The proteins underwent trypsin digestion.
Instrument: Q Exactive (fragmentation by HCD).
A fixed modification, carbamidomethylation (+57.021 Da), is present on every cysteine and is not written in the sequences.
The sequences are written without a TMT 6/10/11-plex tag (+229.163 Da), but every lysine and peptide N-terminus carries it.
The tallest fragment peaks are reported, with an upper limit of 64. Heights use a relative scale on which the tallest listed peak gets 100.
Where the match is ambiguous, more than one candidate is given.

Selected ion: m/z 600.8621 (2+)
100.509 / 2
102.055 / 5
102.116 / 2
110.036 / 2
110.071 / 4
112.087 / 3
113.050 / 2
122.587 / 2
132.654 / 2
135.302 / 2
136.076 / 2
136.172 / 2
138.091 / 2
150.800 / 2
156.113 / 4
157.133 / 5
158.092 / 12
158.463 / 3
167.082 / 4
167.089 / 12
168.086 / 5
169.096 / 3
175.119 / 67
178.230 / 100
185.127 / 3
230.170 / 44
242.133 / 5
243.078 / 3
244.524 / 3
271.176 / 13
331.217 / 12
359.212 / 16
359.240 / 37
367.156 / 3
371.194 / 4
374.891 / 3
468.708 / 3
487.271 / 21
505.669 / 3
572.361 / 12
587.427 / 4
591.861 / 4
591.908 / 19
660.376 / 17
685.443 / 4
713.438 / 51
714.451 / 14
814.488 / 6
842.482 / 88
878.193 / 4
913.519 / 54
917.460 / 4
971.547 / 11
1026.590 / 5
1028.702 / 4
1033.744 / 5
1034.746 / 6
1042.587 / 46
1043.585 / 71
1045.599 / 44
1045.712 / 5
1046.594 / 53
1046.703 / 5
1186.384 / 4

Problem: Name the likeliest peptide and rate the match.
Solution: EQLLEALR
Estimated probability: 95%

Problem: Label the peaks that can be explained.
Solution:
- b5, 842.482
- y1, 175.119
- b6, 913.519
- b4, 713.438
- intact tag, 230.170
- y3, 359.240
- b2, 487.271
- b1, 359.212
- y6, 714.451
- y2-NH3, 271.176
- y1-NH3, 158.092
- a3, 572.361
- a1, 331.217
- a5, 814.488
- imm. E, 102.055
- internal-AL-CO, 157.133
- a4, 685.443
- p-H2O²⁺, 591.861
- imm. R-NH3, 112.087
- internal-AL, 185.127

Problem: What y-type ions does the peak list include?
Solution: y1, y3 and y6.

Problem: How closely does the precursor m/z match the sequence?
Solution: Calculated m/z: 600.8611; error: +1.6 ppm.

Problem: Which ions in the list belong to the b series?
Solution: b1, b2, b4, b5 and b6.